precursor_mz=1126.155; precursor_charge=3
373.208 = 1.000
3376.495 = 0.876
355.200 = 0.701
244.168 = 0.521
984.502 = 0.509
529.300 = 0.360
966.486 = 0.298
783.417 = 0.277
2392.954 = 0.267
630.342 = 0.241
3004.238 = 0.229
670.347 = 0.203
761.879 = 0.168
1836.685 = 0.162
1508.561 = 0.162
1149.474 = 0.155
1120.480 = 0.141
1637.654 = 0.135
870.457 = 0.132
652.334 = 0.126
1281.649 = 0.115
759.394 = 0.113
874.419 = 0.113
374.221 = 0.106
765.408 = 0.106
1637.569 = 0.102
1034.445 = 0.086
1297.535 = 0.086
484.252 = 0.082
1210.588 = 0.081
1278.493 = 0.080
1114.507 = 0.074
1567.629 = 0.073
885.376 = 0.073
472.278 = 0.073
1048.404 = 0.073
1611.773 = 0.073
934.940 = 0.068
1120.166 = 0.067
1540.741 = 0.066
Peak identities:
* 373.208 = y3
* 355.200 = y3-H2O
* 244.168 = y2
* 984.502 = b10
* 529.300 = y5
* 966.486 = b10-H2O
* 783.417 = b8
* 2392.954 = y22
* 630.342 = y6
* 3004.238 = b29
* 670.347 = b7
* 1836.685 = y16
* 1508.561 = y13
* 1149.474 = y10
* 1120.480 = p-NH3^3
* 870.457 = b9
* 652.334 = b7-H2O
* 1281.649 = b13
* 759.394 = y7
* 874.419 = y8
* 765.408 = b8-H2O
* 1034.445 = y9
* 1297.535 = y24^2
* 1210.588 = b12
* 1278.493 = y11
* 472.278 = y4
* 1048.404 = y19^2
* 1611.773 = b17
* 1120.166 = p-H2O^3
* 1540.741 = b16
Rank 1: APDLSSVISNPEASTAAQEDDEDC[Carbamidomethyl]DETGVEPK (0.99)
Formula: C136H214N36O62S | Matched intensity: 79% | Bonds covered: 19 of 31 | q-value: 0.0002 | Measured neutral mass: 3375.443 Da

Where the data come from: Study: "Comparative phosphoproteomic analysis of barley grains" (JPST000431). Sample conditions: organism: Hordeum vulgare; material: seed embryo; extract: phosphopeptide enrichment (HAMMOC). enzyme=trypsin. Mass spectrometer: TripleTOF 5600.